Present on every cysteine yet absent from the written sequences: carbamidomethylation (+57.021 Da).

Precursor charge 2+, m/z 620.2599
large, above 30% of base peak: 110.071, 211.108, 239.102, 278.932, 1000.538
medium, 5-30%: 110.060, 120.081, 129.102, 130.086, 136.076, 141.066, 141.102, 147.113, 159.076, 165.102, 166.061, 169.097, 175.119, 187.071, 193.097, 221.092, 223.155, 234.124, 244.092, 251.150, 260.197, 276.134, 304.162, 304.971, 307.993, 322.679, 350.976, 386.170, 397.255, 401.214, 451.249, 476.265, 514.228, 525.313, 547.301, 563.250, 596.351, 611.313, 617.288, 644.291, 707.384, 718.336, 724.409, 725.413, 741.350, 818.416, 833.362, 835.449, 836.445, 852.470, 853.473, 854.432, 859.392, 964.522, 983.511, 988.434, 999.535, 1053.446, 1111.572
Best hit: GEGYDTPTDER, high
Monoisotopic mass: 1238.5051 Da | Share of listed intensity explained: 14% | Cleavages seen: 7 of 10 | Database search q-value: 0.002 | Measured neutral mass: 1238.505 Da
Fragment ions: 136.076 imm Y, 159.076 a(2)+, 175.119 y(1)+, 187.071 b(2)+, 244.092 b(3)+, 304.162 y(2)+, 617.288 y(5)+, 718.336 y(6)+, 833.362 y(7)+, 1053.446 y(9)+

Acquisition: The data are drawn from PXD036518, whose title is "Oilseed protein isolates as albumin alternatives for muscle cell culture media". Sample details: organism: Brassica napus; material: rapeseed protein isolate; extract: alkaline extraction, acid precipitation, soluble at pH 7.2, ultrafiltration 3 kDa. Proteolysis was carried out with trypsin. Instrument and fragmentation method: Orbitrap Exploris 480, HCD.